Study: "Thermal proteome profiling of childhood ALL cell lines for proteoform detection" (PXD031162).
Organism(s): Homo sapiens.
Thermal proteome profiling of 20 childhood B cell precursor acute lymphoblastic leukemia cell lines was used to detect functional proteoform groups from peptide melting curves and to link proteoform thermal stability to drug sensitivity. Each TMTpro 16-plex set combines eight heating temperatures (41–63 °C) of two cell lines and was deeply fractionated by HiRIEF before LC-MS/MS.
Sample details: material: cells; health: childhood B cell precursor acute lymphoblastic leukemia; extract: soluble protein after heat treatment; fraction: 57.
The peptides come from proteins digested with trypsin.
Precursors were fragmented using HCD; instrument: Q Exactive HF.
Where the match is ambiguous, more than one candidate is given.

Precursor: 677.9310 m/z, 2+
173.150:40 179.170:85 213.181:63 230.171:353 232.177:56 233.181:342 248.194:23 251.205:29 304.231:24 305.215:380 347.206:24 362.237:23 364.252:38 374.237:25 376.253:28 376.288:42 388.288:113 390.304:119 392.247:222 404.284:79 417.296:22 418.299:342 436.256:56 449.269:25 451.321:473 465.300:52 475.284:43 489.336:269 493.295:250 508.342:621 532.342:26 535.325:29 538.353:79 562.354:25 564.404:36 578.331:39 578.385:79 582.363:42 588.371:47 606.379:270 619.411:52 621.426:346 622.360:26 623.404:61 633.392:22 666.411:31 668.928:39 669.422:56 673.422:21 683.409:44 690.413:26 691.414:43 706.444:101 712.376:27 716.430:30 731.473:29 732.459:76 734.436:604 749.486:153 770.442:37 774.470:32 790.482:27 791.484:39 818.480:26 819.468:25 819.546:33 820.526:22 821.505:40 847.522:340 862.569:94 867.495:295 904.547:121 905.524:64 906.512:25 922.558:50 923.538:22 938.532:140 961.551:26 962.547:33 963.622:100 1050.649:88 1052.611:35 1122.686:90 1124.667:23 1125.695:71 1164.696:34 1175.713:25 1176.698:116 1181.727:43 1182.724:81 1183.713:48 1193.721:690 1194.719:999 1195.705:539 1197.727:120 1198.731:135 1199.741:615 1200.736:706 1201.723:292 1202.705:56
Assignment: (tmtpro)-STLQIGK(tmtpro)
Confidence: firm, 99%
Formula: C48[13C]14H109N11[15N]4O17
Calculated monoisotopic mass: 1353.8477 Da
Precursor mass error: -0.2 ppm
Intensity explained: 35%
Backbone bonds with an ion: 6 of 6
Measured neutral mass: 1353.847 Da
Assigned peaks: 508.342 -> y2, 734.436 -> b4, 451.321 -> y1, 305.215 -> whole tag, 621.426 -> y3, 847.522 -> b5, 606.379 -> b3, 493.295 -> b2, 392.247 -> b1, 749.486 -> y4, 904.547 -> b6, 706.444 -> a4, 963.622 -> y6, 862.569 -> y5, 578.385 -> a3, 732.459 -> y4-NH3, 669.422 -> precursor-NH3++, 465.300 -> a2, 588.371 -> b3-H2O, 475.284 -> b2-H2O, 668.928 -> precursor-H2O++, 364.252 -> a1, 716.430 -> b4-H2O, 731.473 -> y4-H2O